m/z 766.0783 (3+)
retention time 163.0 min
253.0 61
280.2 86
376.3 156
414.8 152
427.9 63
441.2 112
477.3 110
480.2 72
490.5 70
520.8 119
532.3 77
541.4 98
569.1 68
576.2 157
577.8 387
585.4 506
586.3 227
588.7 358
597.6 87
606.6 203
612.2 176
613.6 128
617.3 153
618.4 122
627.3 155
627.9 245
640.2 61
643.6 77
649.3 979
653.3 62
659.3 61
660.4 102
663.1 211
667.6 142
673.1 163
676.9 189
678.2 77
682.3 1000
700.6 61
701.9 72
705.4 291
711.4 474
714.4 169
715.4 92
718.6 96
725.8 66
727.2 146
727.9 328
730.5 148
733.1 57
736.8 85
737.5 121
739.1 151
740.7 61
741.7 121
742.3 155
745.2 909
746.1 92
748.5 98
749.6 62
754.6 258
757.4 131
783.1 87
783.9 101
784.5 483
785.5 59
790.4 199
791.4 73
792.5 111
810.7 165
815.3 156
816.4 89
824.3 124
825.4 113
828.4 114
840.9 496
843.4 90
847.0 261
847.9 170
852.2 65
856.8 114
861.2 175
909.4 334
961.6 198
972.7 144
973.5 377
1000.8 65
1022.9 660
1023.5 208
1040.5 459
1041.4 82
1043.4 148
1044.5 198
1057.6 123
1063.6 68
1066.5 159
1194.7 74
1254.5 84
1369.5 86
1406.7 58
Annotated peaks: 253.0 is y2 +SM(+15.99), 480.2 is y4 +QV, 617.3 is y5 +H, 730.5 is y6 +L, 843.4 is y7 +L, 972.7 is y8 +E, 1043.4 is y9 +A, 757.4 is b4, 427.9 is b5²⁺ +P, 477.3 is b6²⁺ +V, 1040.5 is b7 +S, 520.8 is b7²⁺, 577.8 is b8²⁺ +N, 663.1 is b10²⁺ +VA, 783.9 is b12²⁺ +EL, 840.9 is b13²⁺ +L, 909.4 is b14²⁺ +H, 606.6 is b14³⁺, 973.5 is b15²⁺ +Q, 649.3 is b15³⁺, 1022.9 is b16²⁺ +V, 682.3 is b16³⁺, 1066.5 is b17²⁺ +S, 711.4 is b17³⁺, 1023.5 is b7-NH3, 718.6 is b11-H2O²⁺, 627.3 is b9²⁺ or b3-NH3, 1041.4 is b7+i
Best hit: (+229.16)-REEIPVSNVAELLHQVSM(+15.99), 0.99
Molecular formula: C96[13C]4H167N26[15N]O32S; Calculated mass: 2295.2096 Da; Mass error: +1.5 ppm; Bonds covered: 14 of 17; Precursor neutral mass: 2295.213 Da; Order not fixed by the main ion series: R1-I4

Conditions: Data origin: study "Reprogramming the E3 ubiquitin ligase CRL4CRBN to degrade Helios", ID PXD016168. Material from Homo sapiens was analysed. Sample details: run type: fraction series; strain: Jurkat; material: cells; health: T-cell acute lymphoblastic leukemia cell line; time: 4 hours; tmt channels: vehicle (DMSO) x3, ALV1 1 µM, ALV2 1 µM; fraction: 3. Peptides were generated by digestion with trypsin. Acquired on Orbitrap Fusion Lumos with CID. Expect fragment mass errors of up to 0.5 m/z.